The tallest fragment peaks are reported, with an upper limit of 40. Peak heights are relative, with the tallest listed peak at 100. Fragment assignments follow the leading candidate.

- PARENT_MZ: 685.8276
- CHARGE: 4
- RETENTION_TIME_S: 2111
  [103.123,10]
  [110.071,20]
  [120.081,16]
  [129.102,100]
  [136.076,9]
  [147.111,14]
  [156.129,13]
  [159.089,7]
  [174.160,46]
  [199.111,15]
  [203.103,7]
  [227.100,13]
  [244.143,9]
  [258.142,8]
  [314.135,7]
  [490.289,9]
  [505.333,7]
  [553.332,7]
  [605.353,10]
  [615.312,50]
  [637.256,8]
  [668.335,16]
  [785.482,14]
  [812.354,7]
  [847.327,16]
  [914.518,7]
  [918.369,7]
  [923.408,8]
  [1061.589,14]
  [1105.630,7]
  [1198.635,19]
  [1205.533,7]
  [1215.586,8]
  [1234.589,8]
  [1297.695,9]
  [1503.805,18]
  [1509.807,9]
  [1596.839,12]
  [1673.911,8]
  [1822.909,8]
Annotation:
| m/z | ion |
|---|---|
| 147.111 | y1 |
| 490.289 | y4 |
| 785.482 | y7 |
| 914.518 | y8 |
| 1061.589 | y9 |
| 1198.635 | y10 |
| 1297.695 | y11 |
| 1509.807 | y13 |
| 1596.839 | y14 |
| 1822.909 | y16 |
| 847.327 | b7 |
| 918.369 | b8 |
| 129.102 | y1-H2O |
| 258.142 | y2-H2O |
| 203.103 | a2 |
| 314.135 | int(PES) |
| 110.071 | immonium H |
| 120.081 | immonium F |
Suggested sequence: TEKDEEDAPESPDVHFEPVVTLEK (prob. 90%)
Molecular formula: C119H182N28O46
Calculated mass: 2739.2763 Da
Precursor mass error: +1.8 ppm
Share of listed intensity explained: 50%
Observed mass: 2739.281 Da
Order not fixed by the main ion series: T1-D7, P9-E10, P12-D13, P18-V20, T21-E23

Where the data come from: For digestion, trypsin was used.